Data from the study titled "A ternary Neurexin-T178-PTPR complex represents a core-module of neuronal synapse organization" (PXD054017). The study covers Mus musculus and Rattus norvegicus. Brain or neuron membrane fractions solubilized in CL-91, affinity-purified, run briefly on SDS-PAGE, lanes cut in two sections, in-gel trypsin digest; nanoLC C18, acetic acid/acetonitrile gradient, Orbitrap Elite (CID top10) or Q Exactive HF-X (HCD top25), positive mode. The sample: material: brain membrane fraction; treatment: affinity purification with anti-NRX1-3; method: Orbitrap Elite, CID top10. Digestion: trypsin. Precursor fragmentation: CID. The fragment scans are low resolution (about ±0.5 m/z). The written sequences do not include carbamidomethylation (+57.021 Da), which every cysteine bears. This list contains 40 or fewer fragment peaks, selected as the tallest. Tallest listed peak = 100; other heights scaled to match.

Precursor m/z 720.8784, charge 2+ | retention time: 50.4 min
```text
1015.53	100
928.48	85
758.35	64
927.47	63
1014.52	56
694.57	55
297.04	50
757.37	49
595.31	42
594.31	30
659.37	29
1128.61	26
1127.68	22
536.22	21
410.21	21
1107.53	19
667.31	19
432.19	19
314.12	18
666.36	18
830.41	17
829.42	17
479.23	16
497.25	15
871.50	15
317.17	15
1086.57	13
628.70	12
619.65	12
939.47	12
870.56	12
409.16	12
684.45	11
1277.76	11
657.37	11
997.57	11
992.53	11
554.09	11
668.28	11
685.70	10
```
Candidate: QGQLSGLYYNGLK
P(correct): 99%
Also possible: n/a
Mods: none
Theoretical neutral mass: 1439.7409 Da
Precursor error: +0.9 ppm
Backbone bonds with an ion: 7 of 12
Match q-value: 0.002
Measured neutral mass: 1439.742 Da
Termini: one end was not made by the enzyme
Matched peaks:
| m/z | ion |
|---|---|
| 297.04 | b3-NH3+ |
| 314.12 | b3+ |
| 317.17 | y3+ |
| 409.16 | b4-H2O+ |
| 410.21 | b4-NH3+ |
| 497.25 | b5-NH3+ |
| 594.31 | y5+ |
| 666.36 | b7-H2O+ |
| 667.31 | b7-NH3+ |
| 668.28 | b7-NH3+ isotope |
| 684.45 | b7+ |
| 757.37 | y6+ |
| 829.42 | b8-H2O+ |
| 830.41 | b8-NH3+ |
| 870.56 | y7+ |
| 927.47 | y8+ |
| 992.53 | b9-H2O+ |
| 997.57 | y9-NH3+ |
| 1014.52 | y9+ |
| 1107.53 | b10-NH3+ |
| 1127.68 | y10+ |